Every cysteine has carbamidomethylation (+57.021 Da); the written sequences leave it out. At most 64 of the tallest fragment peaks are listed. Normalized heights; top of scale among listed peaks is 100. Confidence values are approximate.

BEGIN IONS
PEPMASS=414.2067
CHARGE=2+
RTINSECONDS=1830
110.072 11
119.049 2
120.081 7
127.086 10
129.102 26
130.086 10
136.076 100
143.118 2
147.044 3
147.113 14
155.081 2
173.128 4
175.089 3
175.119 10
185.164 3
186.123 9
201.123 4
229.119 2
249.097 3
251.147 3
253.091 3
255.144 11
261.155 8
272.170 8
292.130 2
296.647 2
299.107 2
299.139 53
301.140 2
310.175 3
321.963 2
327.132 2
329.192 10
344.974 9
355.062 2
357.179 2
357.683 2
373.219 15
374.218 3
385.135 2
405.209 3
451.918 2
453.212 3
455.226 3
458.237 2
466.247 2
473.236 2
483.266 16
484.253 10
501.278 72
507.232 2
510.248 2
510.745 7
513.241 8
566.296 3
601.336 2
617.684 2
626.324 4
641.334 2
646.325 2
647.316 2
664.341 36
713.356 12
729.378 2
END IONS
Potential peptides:
* YYQTPR, secure
Chemical formula: C38H54N10O11; Error: +1.8 ppm; Share of listed intensity explained: 60%; Backbone bonds with an ion: 5 of 5; Organism: Homo sapiens; Precursor neutral mass: 826.399 Da
Identified fragments:
immonium Y: 136.076
y1: 175.119
y2-NH3: 255.144
y2: 272.170
YQ internal: 292.130
a2: 299.139
b2: 327.132
y3: 373.219
y4-H2O: 483.266
y4-NH3: 484.253
y4: 501.278
y5-H2O: 646.325
y5-NH3: 647.316
y5: 664.341

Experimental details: Sample from Homo sapiens. Enzyme: trypsin. The technique used to fragment the peptides was HCD.